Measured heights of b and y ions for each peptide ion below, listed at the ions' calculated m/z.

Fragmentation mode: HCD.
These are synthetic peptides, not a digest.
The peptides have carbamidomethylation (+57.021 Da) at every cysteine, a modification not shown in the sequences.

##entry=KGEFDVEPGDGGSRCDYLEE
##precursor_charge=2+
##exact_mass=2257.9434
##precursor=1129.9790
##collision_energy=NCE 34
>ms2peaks
"1185.48","100" = y10
"577.26","57" = b5
"805.37","48" = b7
"676.33","28" = b6
"1454.59","27" = y13
"462.23","24" = b4
"315.17","20" = b3
"1300.51","19" = y11
"1056.45","18" = b19^2
"853.86","15" = b16^2
"935.39","14" = b17^2
"1074.47","14" = b10
"148.06","9" = y1
"186.12","8" = b2
$$$$

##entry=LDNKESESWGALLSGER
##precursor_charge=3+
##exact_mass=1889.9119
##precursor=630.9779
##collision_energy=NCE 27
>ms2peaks
"561.30","100" = y5
"448.22","85" = y4
"802.44","57" = y8
"674.38","45" = y6
"361.18","29" = y3
"745.42","22" = y7
"609.28","18" = b11^2
"1217.54","16" = b11
"903.41","14" = b8
"573.76","14" = b10^2
"831.91","13" = y15^2
"229.12","10" = b2
"816.37","8" = b7
"175.12","7" = y1
"665.82","6" = b12^2
"337.70","5" = y6^2
"545.25","4" = b9^2
"1089.48","4" = b9
"687.33","4" = b6
"494.76","4" = y9^2
"1330.63","3" = b12
"988.52","3" = y9
"1146.51","3" = b10
"281.15","3" = y5^2
"889.42","3" = y16^2
"471.26","2" = b4
"722.36","2" = b13^2
"304.16","2" = y2
"1075.55","2" = y10
"343.16","1" = b3
"452.21","1" = b8^2
"765.88","1" = b14^2
"774.89","1" = y14^2
"373.21","1" = y7^2
$$$$

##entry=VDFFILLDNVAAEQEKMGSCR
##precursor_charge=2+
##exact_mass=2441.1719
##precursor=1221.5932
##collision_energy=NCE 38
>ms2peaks
"362.17","100" = b3
"509.24","34" = b4
"1266.56","28" = y11
"479.20","26" = y4
"175.12","23" = y1
"215.10","23" = b2
"738.34","21" = y6
"1479.67","18" = y13
"622.32","18" = b5
"1195.52","16" = y10
"610.24","15" = y5
"995.44","15" = y8
"422.18","9" = y3
"867.38","7" = y7
$$$$

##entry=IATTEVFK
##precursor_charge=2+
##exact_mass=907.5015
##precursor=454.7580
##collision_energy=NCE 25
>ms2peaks
"724.39","100" = y6
"795.42","62" = y7
"185.13","37" = b2
"623.34","16" = y5
"294.18","12" = y2
"522.29","7" = y4
"147.11","5" = y1
"393.25","5" = y3
"362.70","5" = y6^2
"286.18","4" = b3
$$$$

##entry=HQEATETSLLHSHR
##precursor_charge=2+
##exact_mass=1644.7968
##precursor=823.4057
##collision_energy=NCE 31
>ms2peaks
"266.12","100" = b2
"1380.69","82" = y12
"754.88","48" = y13^2
"1251.64","38" = y11
"1180.61","37" = y10
"536.27","30" = y4
"399.21","24" = y3
"950.52","24" = y8
"175.12","21" = y1
"466.20","21" = b4
"1079.56","19" = y9
"1110.54","15" = b10
"649.35","11" = y5
"849.47","10" = y7
"395.17","10" = b3
"1508.75","9" = y13
$$$$

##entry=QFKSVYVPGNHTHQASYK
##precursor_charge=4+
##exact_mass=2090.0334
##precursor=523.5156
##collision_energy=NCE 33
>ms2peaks
"620.30","100" = y11^2
"413.87","25" = y11^3
"753.39","20" = b6
"834.41","14" = y7
"543.26","13" = y9^2
"571.77","12" = y10^2
"147.11","11" = y1
"404.23","11" = b3
"733.36","10" = y6
"310.18","9" = y2
"468.25","9" = y4
"397.21","7" = y3
"679.85","6" = b12^2
"669.83","6" = y12^2
"596.30","6" = y5
"590.33","6" = b5
"486.24","4" = y8^2
"971.47","4" = y8
"377.20","3" = b6^2
"1085.51","2" = y9
"852.46","1" = b7
"276.13","1" = b2
"367.19","1" = y6^2
$$$$